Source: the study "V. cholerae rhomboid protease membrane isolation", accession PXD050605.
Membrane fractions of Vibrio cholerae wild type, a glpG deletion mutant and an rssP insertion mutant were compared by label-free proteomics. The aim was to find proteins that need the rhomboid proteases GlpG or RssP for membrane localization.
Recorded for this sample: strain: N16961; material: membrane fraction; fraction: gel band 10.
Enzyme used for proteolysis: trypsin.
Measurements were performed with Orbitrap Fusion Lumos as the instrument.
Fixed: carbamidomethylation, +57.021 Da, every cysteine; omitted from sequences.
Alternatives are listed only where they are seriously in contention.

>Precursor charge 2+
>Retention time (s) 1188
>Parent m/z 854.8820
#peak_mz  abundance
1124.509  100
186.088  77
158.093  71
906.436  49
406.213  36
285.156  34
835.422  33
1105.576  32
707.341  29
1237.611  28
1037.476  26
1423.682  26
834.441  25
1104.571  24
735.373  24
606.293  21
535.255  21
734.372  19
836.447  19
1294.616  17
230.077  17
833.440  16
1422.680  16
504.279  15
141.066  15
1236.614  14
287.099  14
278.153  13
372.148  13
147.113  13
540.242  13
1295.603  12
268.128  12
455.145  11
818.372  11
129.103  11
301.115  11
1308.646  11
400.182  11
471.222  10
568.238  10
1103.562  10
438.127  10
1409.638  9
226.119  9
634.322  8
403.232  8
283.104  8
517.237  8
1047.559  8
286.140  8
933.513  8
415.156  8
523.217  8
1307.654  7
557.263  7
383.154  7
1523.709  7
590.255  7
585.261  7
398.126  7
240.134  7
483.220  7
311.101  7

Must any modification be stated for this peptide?
No modifications to list.

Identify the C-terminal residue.
Lysine, i.e. K.

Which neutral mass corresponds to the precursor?
The value is 1707.749 Da, the product of (m/z − 1.00728) and 2.

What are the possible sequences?
1. NANDGISMAQTAEGAMK 99%

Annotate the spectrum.
1124.509 is y11, 186.088 is b2, 158.093 is a2, 906.436 is y9, 406.213 is y4, 707.341 is y7, 1037.476 is y10, 606.293 is y6, 535.255 is y5, 1294.616 is y13, 230.077 is int(ND), 287.099 is int(NDG), 278.153 is y2, 147.113 is y1, 818.372 is y8-NH3, 129.103 is y1-H2O, 301.115 is int(AND), 400.182 is int(NDGI), 568.238 is b6-NH3, 1409.638 is y14, 283.104 is b3-NH3, 286.140 is int(DGI), 415.156 is b4, 585.261 is b6

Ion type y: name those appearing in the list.
y1, y2, y4, y5, y6, y7, y9, y10, y11, y13 and y14.